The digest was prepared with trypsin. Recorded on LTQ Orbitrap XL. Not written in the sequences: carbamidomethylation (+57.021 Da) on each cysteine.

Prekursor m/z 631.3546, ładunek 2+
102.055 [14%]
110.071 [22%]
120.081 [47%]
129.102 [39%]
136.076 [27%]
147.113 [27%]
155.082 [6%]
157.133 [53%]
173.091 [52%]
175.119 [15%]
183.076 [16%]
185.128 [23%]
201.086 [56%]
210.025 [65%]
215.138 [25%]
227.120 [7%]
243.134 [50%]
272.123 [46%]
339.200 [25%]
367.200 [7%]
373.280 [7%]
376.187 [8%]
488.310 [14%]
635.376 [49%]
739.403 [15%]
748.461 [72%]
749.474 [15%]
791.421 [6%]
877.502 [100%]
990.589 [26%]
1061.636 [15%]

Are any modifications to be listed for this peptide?
No, nothing to report.

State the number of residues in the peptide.
The peptide has 11 residues.

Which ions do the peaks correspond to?
147.113: y(1)
373.280: y(3)
488.310: y(4)
635.376: y(5)
748.461: y(6)
877.502: y(7)
990.589: y(8)
201.086: b(2)
272.123: b(3)
129.102: y(1)-H2O
183.076: b(2)-H2O
367.200: b(4)-H2O
102.055: a(1)
173.091: a(2)
157.133: int AL-CO
185.128: int AL
215.138: int LE-CO
243.134: int LE
376.187: int IFD
120.081: imm(F)

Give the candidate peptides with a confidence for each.
1) EAALEIFDLIK, very strong, 99%

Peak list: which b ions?
b2 and b3.

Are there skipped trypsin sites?
No missed cleavages.